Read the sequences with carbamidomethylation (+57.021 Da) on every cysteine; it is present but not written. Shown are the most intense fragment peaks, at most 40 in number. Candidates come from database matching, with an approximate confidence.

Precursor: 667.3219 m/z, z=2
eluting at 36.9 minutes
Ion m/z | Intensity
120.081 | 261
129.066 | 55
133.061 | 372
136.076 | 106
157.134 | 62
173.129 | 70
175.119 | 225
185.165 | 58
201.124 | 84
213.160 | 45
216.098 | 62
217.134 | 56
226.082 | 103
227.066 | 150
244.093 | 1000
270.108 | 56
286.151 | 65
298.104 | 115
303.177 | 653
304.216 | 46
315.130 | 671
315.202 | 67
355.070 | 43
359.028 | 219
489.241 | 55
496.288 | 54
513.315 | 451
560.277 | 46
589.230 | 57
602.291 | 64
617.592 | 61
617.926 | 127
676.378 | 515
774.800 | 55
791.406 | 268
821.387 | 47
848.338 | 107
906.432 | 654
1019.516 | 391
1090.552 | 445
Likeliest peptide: DQALDDYPIQR [very strong]
Share of listed intensity explained: 74%; Cleavages seen: 8 of 10; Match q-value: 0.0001; Order taken from the database: D1-Q2, P8-I9
Interpreted peaks: 136.076 [immonium Y]; 175.119 [y1]; 216.098 [a2]; 226.082 [b2-H2O]; 227.066 [b2-NH3]; 244.093 [b2]; 286.151 [y2-NH3]; 298.104 [b3-NH3]; 303.177 [y2]; 315.130 [b3]; 496.288 [y4-NH3]; 513.315 [y4]; 676.378 [y5]; 791.406 [y6]; 906.432 [y7]; 1019.516 [y8]; 1090.552 [y9]

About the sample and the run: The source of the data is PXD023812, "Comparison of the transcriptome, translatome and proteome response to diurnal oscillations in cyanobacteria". Species sampled: Synechocystis sp. PCC 6803 substr. GT-I. The sample: strain: PCC 6803 substrain GT-I; material: cells; medium: BG-11; setting: turbidostat photobioreactor, artificial day-night light regime, 7% CO2. Proteolytic enzyme: trypsin. MS instrument: Q Exactive HF | fragmentation: HCD.